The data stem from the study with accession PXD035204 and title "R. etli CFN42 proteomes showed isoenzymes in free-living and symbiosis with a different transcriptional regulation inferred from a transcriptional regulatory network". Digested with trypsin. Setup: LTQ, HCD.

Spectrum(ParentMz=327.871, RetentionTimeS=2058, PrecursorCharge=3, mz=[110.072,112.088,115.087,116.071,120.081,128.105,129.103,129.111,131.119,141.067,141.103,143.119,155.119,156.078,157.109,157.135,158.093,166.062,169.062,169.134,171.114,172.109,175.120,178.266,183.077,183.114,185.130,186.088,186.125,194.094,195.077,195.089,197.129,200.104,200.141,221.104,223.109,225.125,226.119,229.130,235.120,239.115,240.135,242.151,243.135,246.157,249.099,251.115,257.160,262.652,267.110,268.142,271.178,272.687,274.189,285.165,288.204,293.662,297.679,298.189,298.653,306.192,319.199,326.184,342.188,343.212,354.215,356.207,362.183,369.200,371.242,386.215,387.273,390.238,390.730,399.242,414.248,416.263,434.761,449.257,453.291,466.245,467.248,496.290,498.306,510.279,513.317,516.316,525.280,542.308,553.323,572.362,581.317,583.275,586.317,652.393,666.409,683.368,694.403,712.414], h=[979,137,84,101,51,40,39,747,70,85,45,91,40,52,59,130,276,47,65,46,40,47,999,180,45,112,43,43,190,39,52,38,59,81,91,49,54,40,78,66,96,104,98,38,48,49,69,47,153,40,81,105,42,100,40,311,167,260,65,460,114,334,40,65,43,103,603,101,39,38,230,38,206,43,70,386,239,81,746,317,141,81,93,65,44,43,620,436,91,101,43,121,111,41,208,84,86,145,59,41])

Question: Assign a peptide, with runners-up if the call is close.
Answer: LAQRPGALR [99%]

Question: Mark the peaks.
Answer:
- 175.120: y1 +R
- 288.204: y2 +L
- 416.263: y4 +GA
- 513.317: y5 +P
- 257.160: y5^2+
- 399.242: y7^2+ +QR
- 434.761: y8^2+ +A
- 185.130: b2 +LA
- 694.403: b7
- 157.109: y1-H2O
- 158.093: y1-NH3
- 271.178: y2-NH3
- 496.290: y5-NH3
- 652.393: y6-NH3
- 390.730: y7-NH3^2+
- 157.135: a2
- 666.409: a7
- 226.119: PGA internal
- 242.151: GAL internal
- 356.207: AQR internal
- 112.088: R-NH3 immonium

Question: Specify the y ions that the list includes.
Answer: y1, y2, y4, y5, y7 and y8.

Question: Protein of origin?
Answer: L-threonine dehydratase (ilvA, Q2K9D2), residues 328 to 336.